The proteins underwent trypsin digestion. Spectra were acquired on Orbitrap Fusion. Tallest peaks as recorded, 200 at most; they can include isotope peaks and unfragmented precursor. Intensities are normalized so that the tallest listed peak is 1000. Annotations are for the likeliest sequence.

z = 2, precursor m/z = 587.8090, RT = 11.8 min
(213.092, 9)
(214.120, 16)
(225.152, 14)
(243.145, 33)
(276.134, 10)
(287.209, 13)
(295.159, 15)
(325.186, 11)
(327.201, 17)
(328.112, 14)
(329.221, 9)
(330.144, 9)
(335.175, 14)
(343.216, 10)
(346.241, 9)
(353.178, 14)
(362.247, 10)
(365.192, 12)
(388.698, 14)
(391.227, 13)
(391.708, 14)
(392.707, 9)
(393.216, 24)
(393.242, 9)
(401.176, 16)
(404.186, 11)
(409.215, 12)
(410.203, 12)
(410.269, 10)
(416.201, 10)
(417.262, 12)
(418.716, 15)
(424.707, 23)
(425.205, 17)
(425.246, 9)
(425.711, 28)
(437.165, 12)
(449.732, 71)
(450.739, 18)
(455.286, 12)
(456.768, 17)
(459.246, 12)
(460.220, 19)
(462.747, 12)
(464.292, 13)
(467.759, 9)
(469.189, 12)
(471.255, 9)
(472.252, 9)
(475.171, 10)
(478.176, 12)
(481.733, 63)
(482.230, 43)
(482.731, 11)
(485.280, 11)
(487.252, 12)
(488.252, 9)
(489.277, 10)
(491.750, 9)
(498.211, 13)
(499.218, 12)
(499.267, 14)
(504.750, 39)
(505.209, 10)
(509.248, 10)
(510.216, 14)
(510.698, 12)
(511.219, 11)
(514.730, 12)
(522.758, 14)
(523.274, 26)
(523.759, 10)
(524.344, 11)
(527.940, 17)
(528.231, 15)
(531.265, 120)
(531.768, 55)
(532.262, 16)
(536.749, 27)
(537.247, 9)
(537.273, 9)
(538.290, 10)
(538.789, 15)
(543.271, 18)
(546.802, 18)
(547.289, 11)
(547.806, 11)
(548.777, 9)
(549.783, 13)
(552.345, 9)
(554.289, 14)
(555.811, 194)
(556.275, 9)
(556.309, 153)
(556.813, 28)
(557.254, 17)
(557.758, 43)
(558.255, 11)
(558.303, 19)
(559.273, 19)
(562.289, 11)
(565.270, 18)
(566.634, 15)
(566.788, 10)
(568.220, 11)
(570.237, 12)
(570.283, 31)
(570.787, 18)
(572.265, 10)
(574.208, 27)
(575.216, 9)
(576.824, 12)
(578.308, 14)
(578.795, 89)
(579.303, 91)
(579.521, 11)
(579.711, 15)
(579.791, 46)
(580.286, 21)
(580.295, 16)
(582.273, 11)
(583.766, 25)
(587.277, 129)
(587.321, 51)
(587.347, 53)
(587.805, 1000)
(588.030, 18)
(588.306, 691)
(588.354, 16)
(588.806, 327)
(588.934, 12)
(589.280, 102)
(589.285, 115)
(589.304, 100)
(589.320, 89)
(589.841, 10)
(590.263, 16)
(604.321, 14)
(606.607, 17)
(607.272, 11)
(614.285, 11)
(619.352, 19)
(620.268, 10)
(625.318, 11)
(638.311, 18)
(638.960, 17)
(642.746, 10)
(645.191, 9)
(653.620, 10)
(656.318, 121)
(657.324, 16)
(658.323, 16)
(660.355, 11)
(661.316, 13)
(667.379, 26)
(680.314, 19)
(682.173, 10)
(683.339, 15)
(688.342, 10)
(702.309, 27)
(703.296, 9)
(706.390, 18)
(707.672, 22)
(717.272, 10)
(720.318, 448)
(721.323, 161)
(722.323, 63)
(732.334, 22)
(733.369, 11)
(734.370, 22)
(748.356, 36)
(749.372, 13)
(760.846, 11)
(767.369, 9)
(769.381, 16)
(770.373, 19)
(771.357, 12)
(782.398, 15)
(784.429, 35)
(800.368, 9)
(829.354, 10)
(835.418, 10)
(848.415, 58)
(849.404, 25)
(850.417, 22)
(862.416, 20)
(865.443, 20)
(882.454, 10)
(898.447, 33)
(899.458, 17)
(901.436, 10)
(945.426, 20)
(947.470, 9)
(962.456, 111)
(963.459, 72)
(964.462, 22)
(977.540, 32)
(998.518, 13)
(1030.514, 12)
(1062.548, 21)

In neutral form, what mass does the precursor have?
The m/z less the proton mass (1.00728), all multiplied by 2, is 1173.603 Da.

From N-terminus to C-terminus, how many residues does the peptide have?
It has 10 residues.

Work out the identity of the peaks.
393.216 y(3)+ +VM(ox)K | 720.318 y(6)+ +PDD | 848.415 y(7)+ +K | 424.707 y(7)++ | 962.456 y(8)+ +N | 481.733 y(8)++ | 531.265 y(9)++ +V | 327.201 b(3)+ +LVN | 455.286 b(4)+ +K | 552.345 b(5)+ +P | 667.379 b(6)+ +D | 782.398 b(7)+ +D | 391.708 b(7)++ | 559.273 y(5)-CH4SO+ | 656.318 y(6)-CH4SO+ | 702.309 y(6)-H2O+ | 703.296 y(6)-NH3+ | 416.201 y(7)-NH3++ | 945.426 y(8)-NH3+ | 449.732 y(8)-CH4SO++ | 499.267 y(9)-CH4SO++ | 522.758 y(9)-NH3++ | 325.186 b(6)-H2O++ | 555.811 p-CH4SO++ | 578.795 p-H2O++ | 579.303 p-NH3++ | 587.805 p++ | 328.112 internal PDD | 425.205 y(7)++ M+1 | 482.230 y(8)++ M+1 | 482.731 y(8)++ M+2 | 531.768 y(9)++ M+1 | 556.309 p-CH4SO++ M+1 | 556.813 p-CH4SO++ M+2 | 588.306 p++ M+1 | 588.806 p++ M+2 | 657.324 y(6)-CH4SO+ M+1 | 721.323 y(6)+ M+1 | 722.323 y(6)+ M+2 | 963.459 y(8)+ M+1 | 964.462 y(8)+ M+2

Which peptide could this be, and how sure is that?
LVNKPDDVM(ox)K
ID confidence: confident

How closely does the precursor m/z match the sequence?
Against the calculated m/z of 587.8105, the error is -2.5 ppm.

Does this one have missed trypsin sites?
No, none.